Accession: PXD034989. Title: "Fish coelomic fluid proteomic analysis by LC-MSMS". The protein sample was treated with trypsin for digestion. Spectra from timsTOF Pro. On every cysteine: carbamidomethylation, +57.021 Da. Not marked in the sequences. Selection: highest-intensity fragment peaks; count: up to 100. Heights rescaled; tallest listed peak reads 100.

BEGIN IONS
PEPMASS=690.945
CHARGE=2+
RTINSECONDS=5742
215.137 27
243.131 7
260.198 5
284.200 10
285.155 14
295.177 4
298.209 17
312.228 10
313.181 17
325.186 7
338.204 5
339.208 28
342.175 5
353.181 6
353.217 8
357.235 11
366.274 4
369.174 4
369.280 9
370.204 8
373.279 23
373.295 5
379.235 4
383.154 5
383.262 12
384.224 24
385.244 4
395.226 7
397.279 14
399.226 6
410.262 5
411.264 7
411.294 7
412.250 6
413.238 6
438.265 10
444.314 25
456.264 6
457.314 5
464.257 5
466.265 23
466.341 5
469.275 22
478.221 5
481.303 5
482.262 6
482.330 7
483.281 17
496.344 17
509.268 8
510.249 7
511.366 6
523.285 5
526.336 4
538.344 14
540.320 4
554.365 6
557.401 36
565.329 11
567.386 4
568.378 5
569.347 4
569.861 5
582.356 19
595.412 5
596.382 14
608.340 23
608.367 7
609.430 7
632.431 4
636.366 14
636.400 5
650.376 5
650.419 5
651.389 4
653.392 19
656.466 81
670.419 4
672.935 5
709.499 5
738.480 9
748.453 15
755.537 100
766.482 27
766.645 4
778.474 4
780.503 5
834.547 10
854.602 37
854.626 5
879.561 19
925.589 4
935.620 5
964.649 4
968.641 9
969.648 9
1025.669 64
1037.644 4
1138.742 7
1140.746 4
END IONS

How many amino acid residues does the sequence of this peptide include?
13 residues in total.

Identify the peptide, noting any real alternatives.
ELLGNVVVLALLK
Certainty: 99%
Competing matches: nothing close

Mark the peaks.
- 755.54: y7
- 656.47: y6
- 1025.67: y10
- 854.60: y8
- 557.40: y5
- 215.14: a2
- 444.31: y4
- 384.22: internal LGNV
- 608.34: b6-18
- 373.28: y3
- 298.21: internal VVV
- 285.16: internal LGN
- 397.28: internal VLAL
- 383.26: internal VVLA
- 312.23: internal VVL
- 969.65: y9+i
- 968.64: y9
- 370.20: internal GNVV
- 509.27: b5-18
- 395.23: b4-18
- 510.25: b5-17
- 1138.74: y11
- 411.29: internal VVVL
- 243.13: b2
- 412.25: internal NVVV
- 413.24: b4
- 338.20: b3-18
- 260.20: y2
- 385.24: a4